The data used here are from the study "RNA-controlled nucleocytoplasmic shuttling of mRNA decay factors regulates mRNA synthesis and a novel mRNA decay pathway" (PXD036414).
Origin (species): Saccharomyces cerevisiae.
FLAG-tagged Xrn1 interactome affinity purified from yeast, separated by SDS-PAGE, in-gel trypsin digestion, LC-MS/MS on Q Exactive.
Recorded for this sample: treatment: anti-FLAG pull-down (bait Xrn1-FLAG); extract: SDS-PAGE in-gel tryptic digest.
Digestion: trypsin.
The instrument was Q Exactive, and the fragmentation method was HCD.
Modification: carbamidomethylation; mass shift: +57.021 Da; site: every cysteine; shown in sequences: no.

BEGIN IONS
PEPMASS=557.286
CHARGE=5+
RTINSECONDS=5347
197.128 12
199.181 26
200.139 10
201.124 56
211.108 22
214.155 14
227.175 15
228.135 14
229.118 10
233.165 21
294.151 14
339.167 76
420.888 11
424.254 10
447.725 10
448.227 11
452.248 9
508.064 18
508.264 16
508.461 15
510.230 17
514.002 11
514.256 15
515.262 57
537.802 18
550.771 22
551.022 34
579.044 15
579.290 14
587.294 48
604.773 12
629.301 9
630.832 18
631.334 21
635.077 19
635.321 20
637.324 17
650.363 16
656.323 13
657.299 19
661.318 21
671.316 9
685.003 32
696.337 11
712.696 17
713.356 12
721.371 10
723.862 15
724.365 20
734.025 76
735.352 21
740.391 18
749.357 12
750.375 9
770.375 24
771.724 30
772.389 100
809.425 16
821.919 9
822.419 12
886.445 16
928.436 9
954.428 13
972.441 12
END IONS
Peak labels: y5 = 696.337, y6 = 809.425, y8^2 = 537.802, y10^2 = 630.832, y10^3 = 420.888, y12^2 = 723.862, y13^2 = 772.389, y13^3 = 515.262, y14^2 = 821.919, y15^2 = 886.445, y18^3 = 685.003, y19^3 = 734.025, y20^3 = 771.724, b2 = 229.118, y13-CH4SO^2 = 740.391, b2-H2O = 211.108, b3-H2O = 339.167, b4-H2O = 452.248, a2 = 201.124, VP internal = 197.128, II-CO internal = 199.181, VQ-CO internal = 200.139, II internal = 227.175, VQ internal = 228.135, y10^2 isotope = 631.334, y12^2 isotope = 724.365, y14^2 isotope = 822.419
Candidates:
1) EVQIIFSGHEVPGEGEHKIM[+15.9949]NFIR | 99%
Modifications: oxidation on M20; Formula: C124H192N34O37S; Explained intensity: 55%; Bond coverage: 12 of 23